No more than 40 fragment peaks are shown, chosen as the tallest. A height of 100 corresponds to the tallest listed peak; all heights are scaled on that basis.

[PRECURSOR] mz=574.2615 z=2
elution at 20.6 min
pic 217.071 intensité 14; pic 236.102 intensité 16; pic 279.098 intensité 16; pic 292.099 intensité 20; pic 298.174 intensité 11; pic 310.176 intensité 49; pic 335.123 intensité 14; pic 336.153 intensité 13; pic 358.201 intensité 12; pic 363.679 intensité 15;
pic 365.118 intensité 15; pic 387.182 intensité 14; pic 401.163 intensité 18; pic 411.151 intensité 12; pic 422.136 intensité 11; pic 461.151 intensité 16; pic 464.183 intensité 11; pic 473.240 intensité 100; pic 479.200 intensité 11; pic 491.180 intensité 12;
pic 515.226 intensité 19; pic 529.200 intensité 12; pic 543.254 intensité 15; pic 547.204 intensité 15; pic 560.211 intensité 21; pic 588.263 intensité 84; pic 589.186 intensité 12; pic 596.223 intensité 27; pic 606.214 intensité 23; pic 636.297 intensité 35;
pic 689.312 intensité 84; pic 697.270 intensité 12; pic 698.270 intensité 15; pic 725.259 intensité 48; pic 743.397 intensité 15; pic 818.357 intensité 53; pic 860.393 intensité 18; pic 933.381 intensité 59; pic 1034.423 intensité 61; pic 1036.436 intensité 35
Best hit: ITDETDYYK, 0.99
Modifications: none | Elemental formula: C51H74N10O20 | Share of listed intensity explained: 52% | Bond coverage: 7 of 8 | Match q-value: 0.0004 | Order not fixed by the main ion series: Y8-K9
Marked peaks:
pic 217.071 intensité 14 = ?; pic 236.102 intensité 16 = ?; pic 279.098 intensité 16 = int DY; pic 292.099 intensité 20 = ?; pic 298.174 intensité 11 = ?; pic 310.176 intensité 49 = y(2); pic 335.123 intensité 14 = ?; pic 336.153 intensité 13 = y(5)-H2O^2; pic 358.201 intensité 12 = ?; pic 363.679 intensité 15 = ?;
pic 365.118 intensité 15 = ?; pic 387.182 intensité 14 = ?; pic 401.163 intensité 18 = y(6)-NH3^2; pic 411.151 intensité 12 = ?; pic 422.136 intensité 11 = ?; pic 461.151 intensité 16 = int DETD; pic 464.183 intensité 11 = ?; pic 473.240 intensité 100 = y(3); pic 479.200 intensité 11 = ?; pic 491.180 intensité 12 = ?;
pic 515.226 intensité 19 = ?; pic 529.200 intensité 12 = ?; pic 543.254 intensité 15 = ?; pic 547.204 intensité 15 = ?; pic 560.211 intensité 21 = ?; pic 588.263 intensité 84 = y(4); pic 589.186 intensité 12 = ?; pic 596.223 intensité 27 = ?; pic 606.214 intensité 23 = ?; pic 636.297 intensité 35 = ?;
pic 689.312 intensité 84 = y(5); pic 697.270 intensité 12 = ?; pic 698.270 intensité 15 = ?; pic 725.259 intensité 48 = ?; pic 743.397 intensité 15 = ?; pic 818.357 intensité 53 = y(6); pic 860.393 intensité 18 = ?; pic 933.381 intensité 59 = y(7); pic 1034.423 intensité 61 = y(8); pic 1036.436 intensité 35 = ?

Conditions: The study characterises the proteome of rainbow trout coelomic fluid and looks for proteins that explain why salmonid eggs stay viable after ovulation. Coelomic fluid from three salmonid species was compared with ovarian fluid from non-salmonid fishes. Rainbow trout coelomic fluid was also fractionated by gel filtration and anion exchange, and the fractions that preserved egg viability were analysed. Digestion enzyme: trypsin. Spectrometer: timsTOF Pro.